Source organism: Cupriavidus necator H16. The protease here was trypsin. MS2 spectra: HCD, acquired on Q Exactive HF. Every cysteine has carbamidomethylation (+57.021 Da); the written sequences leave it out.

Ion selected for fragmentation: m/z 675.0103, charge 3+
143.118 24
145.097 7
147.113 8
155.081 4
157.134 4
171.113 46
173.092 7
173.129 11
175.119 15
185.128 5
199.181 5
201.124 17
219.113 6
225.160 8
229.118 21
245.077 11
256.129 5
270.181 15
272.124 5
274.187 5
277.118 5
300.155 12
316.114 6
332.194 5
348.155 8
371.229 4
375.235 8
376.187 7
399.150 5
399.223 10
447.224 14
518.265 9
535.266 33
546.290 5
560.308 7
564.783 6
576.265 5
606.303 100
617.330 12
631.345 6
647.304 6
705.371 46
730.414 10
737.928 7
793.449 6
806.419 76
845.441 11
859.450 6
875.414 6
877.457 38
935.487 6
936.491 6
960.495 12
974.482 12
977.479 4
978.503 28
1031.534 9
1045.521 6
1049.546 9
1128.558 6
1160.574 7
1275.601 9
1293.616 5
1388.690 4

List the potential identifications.
* VAVEFALDEATATVACTVR [very high, 99%]

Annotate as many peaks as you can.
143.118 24 a2
145.097 7 int. AT-CO
147.113 8 ?
155.081 4 int. AT-H2O
157.134 4 int. AL-CO
171.113 46 b2
173.092 7 int. AT
173.129 11 int. TV-CO
175.119 15 y1
185.128 5 int. AL
199.181 5 ?
201.124 17 int. TV
219.113 6 int. FA
225.160 8 ?
229.118 21 int. VE
245.077 11 int. DE
256.129 5 ?
270.181 15 b3
272.124 5 ?
274.187 5 y2
277.118 5 int. EF
300.155 12 int. AVE
316.114 6 int. DEA
332.194 5 ?
348.155 8 int. EFA
371.229 4 a4
375.235 8 y3
376.187 7 int. VEF
399.150 5 ?
399.223 10 b4
447.224 14 int. AVEF
518.265 9 ?
535.266 33 y4
546.290 5 b5
560.308 7 ?
564.783 6 ?
576.265 5 ?
606.303 100 y5
617.330 12 b6
631.345 6 ?
647.304 6 y12(2+)
705.371 46 y6
730.414 10 b7
737.928 7 ?
793.449 6 ?
806.419 76 y7
845.441 11 b8
859.450 6 y8-H2O
875.414 6 ?
877.457 38 y8
935.487 6 ?
936.491 6 ?
960.495 12 y9-H2O
974.482 12 b9
977.479 4 ?
978.503 28 y9
1031.534 9 y10-H2O
1045.521 6 b10
1049.546 9 y10
1128.558 6 b11-H2O
1160.574 7 y11-H2O
1275.601 9 y12-H2O
1293.616 5 y12
1388.690 4 y13-H2O
Probable second peptide in the scan: AAELQAGGSLSVDLFEVGQK/3 at m/z 673.68, with 147.113 (y1); 272.124 (b3); 332.194 (y3); 560.308 (y5); 935.487 (y8)